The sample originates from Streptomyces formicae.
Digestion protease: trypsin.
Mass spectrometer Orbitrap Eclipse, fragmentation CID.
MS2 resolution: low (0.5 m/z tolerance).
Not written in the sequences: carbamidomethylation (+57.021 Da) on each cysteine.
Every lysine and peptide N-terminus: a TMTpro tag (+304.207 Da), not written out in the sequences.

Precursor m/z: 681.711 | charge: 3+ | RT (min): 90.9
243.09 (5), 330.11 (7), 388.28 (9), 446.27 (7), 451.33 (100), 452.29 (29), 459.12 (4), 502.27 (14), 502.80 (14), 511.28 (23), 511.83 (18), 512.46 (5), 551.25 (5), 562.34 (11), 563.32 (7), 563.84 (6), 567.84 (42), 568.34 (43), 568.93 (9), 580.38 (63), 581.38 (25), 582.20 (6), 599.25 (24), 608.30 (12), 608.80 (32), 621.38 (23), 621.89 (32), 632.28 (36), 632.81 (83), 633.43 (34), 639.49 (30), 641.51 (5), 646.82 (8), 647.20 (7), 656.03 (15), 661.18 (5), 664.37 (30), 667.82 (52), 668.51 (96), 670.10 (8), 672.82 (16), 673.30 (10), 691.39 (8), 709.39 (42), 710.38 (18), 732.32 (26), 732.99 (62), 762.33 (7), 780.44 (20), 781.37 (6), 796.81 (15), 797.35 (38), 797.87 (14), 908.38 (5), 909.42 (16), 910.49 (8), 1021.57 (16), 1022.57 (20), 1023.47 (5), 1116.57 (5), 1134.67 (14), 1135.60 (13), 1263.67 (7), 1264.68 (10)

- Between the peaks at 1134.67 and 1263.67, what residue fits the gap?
  Observed 129.00, residue mass 129.04, matched to glutamate (E).

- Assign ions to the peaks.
  451.33 → y1 +K
580.38 → y2 +E
709.39 → y3 +E
780.44 → y4 +A
909.42 → y5 +E
1022.57 → y6 +L
908.38 → b5
1021.57 → b6 +L
511.28 → b6 2+
1134.67 → b7 +L
567.84 → b7 2+
1263.67 → b8 +E
632.81 → b8 2+
667.82 → b9 2+ +A
732.32 → b10 2+ +E
797.35 → b11 2+ +E
562.34 → y2-H2O
691.39 → y3-H2O
502.27 → b6-H2O 2+
1116.57 → b7-H2O
452.29 → y1 isotope
581.38 → y2 isotope
710.38 → y3 isotope
781.37 → y4 isotope
910.49 → y5 isotope
1023.47 → y6 isotope

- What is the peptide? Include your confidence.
  MIEETLLEAEEK 99%

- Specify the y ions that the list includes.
  y1, y2, y3, y4, y5 and y6.